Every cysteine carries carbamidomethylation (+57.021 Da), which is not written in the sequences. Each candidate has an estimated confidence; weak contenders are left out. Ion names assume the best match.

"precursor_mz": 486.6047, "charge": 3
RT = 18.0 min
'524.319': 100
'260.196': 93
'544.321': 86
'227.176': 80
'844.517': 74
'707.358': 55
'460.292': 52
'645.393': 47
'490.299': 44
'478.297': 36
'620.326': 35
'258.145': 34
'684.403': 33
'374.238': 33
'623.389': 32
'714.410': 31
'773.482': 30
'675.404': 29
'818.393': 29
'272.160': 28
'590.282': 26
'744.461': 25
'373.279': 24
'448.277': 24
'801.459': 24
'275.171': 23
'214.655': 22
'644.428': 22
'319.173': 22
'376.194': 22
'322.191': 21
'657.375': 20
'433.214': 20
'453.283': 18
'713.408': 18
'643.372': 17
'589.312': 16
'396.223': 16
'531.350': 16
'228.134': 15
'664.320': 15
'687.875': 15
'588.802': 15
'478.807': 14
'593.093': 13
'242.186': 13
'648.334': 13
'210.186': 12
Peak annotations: 448.277 y3, 620.326 y5, 707.358 y6, 453.283 b5, 524.319 b6, 623.389 b7, 818.393 y7-NH3, 322.191 b4-H2O
Ranking:
#1 KGPGLAVQSGDK(lac)TK (0.30)
#2 KGPGLAVQSGDKTK(lac) (0.10)
Observed mass: 1456.792 Da

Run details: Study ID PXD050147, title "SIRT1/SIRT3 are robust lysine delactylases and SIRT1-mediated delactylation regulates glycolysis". Sample from Homo sapiens. HepG2 cell lysates were digested in solution with trypsin. Peptides were enriched with pan anti-Kla or pan anti-Kac antibody beads in NETN buffer, eluted with 0.1% TFA, and analysed label-free on a Q Exactive HF. Experimental condition: strain: HepG2; material: cells; health: hepatoblastoma; genotype: SIRT1 knockout; extract: lysine lactylation peptide enrichment (pan anti-Kla). The proteins underwent trypsin digestion. Mass spectrometer Q Exactive HF, fragmentation HCD.